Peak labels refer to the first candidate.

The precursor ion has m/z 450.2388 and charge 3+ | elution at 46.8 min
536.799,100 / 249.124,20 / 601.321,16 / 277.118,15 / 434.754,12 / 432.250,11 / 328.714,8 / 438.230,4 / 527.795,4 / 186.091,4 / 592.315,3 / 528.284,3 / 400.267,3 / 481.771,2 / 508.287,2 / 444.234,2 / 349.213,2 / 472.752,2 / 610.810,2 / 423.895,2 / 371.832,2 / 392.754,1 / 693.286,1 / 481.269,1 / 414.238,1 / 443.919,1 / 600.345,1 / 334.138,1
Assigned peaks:
| m/z | ion |
|---|---|
| 400.27 | y3 +PRK |
| 328.71 | y5++ +KQ |
| 434.75 | y7++ +PD |
| 508.29 | y8++ +F |
| 536.80 | y9++ +G |
| 601.32 | y10++ +E |
| 277.12 | b2 +FE |
| 334.14 | b3 +G |
| 693.29 | b6 +FPD |
| 527.80 | y9-H2O++ |
| 528.28 | y9-NH3++ |
| 592.32 | y10-H2O++ |
| 249.12 | a2 |
| 444.23 | precursor-H2O+++ |
Proposed peptides:
#1 FEGFPDKQPRK: 99%
PTMs: none
Calculated monoisotopic mass: 1347.6935 Da
Bonds covered: 6 of 10
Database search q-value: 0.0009
Protein match: Protein S100-A4 (S100A4, P26447)
Residues: 90-100

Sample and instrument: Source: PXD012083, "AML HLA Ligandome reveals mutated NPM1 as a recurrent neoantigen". Organism: Homo sapiens. Sample conditions: material: peripheral blood mononuclear cells; clinical group: acute myeloid leukemia; extract: HLA-bound peptides (immunoprecipitation). The spectra come from peptides that were not subjected to protease digestion. How were the ions fragmented? By CID.